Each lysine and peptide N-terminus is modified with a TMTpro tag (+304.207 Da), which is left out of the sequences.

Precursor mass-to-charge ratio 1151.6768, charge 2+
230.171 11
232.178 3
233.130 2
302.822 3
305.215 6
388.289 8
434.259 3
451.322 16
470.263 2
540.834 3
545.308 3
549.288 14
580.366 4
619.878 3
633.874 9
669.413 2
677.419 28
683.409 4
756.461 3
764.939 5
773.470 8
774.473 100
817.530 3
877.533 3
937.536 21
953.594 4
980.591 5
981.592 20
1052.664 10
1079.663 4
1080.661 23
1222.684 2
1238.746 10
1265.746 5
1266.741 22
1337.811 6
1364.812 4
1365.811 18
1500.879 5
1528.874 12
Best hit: EDKVWVYPPEK (0.99)
Intensity explained: 84%
Backbone bonds with an ion: 10 of 10
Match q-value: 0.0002
Order not fixed by the main ion series: none
Assigned peaks: {"305.215": "cleaved tag", "434.259": "b1", "451.322": "y1", "549.288": "b2", "580.366": "y2", "633.874": "b5²⁺", "677.419": "y3", "683.409": "b6²⁺", "756.461": "y4-H2O", "764.939": "b7²⁺", "774.473": "y4", "817.530": "int KVWV", "877.533": "y9²⁺", "937.536": "y5", "953.594": "a3", "981.592": "b3", "1052.664": "a4", "1080.661": "b4", "1222.684": "y7", "1238.746": "a5", "1266.741": "b5", "1337.811": "a6", "1365.811": "b6", "1500.879": "a7", "1528.874": "b7"}

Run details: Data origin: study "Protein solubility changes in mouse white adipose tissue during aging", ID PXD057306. The sample comes from Mus musculus. Experimental condition: run type: fraction series; material: white adipose tissue; fraction: basic pH reverse phase fraction 34. The enzyme used for digestion was trypsin. Measured on Q Exactive HF (HCD).